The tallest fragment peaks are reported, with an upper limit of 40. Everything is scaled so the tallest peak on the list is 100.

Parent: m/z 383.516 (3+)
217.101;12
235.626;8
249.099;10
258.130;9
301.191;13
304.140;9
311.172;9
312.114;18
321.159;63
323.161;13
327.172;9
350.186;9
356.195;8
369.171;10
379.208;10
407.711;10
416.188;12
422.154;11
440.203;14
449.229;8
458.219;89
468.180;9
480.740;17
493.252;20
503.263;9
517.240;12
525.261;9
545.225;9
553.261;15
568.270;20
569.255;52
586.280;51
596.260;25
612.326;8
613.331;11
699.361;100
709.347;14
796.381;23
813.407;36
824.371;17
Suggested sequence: GMFNIQHC[+71.0371]K
Confidence: very high
Mods: propionamide on C8; Chemical formula: C49H77N15O13S2; Cleavages seen: 6 of 8; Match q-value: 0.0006; Species: Homo sapiens; Order not shown by the fragments: G1-M2, C8-K9
Fragment matches: internal HC[+71.0371] 312.114 | y2+ 321.159 | y5++ 350.186 | internal NIQ 356.195 | internal IQH 379.208 | y3+ 458.219 | y7++ 480.740 | internal NIQH 493.252 | internal FNIQ 503.263 | y4-H2O+ 568.270 | y4-NH3+ 569.255 | y4+ 586.280 | y5+ 699.361 | y6-NH3+ 796.381 | y6+ 813.407

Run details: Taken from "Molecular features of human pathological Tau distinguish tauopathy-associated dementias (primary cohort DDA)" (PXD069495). Origin (species): Homo sapiens. Recorded for this sample: material: cerebral cortex; clinical group: Alzheimer disease; extract: sarkosyl-insoluble fraction. The digest was prepared with trypsin. The data come from timsTOF Pro.